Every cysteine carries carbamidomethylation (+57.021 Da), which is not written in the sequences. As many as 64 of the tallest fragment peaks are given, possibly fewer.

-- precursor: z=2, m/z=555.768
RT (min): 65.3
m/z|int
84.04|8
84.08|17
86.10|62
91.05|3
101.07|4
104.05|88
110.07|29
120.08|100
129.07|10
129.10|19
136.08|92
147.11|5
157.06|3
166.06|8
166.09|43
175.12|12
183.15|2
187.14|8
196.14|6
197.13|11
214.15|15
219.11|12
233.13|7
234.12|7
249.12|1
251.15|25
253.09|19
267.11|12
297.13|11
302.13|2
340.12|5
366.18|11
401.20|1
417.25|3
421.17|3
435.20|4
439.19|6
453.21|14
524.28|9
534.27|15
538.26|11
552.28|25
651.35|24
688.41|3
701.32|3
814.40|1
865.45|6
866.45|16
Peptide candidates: {"IHDSVVYMF": "99%"}
Modifications: none | Theoretical neutral mass: 1109.5216 Da | Cleavages seen: 7 of 8 | Observed mass: 1109.521 Da | Order taken from the database: I1-H2
Fragment assignments: {"y1": 166.09, "y2": 297.13, "b2": 251.15, "b3": 366.18, "b4": 453.21, "b5": 552.28, "b6": 651.35, "b4-H2O": 435.20, "b5-H2O": 534.27, "a5": 524.28, "internal HD": 253.09, "internal DSV": 302.13, "internal HDS": 340.12, "internal DSVV": 401.20, "internal HDSV": 439.19, "immonium L/I": 86.10, "immonium M": 104.05, "immonium H": 110.07, "immonium F": 120.08, "immonium Y": 136.08}

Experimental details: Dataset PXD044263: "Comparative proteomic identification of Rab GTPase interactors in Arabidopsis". Derived from Arabidopsis thaliana. Sample conditions: strain: Col-0; material: roots; treatment: naphthyl acetic acid; dose: 5 µM; time: 3 days after treatment (17 days growth); medium: 0.3x Murashige and Skoog, 1% sucrose, liquid; extract: anti-GFP co-immunoprecipitation of crosslinked microsomes. Digestion of the proteins employed trypsin. MS instrument: Q Exactive.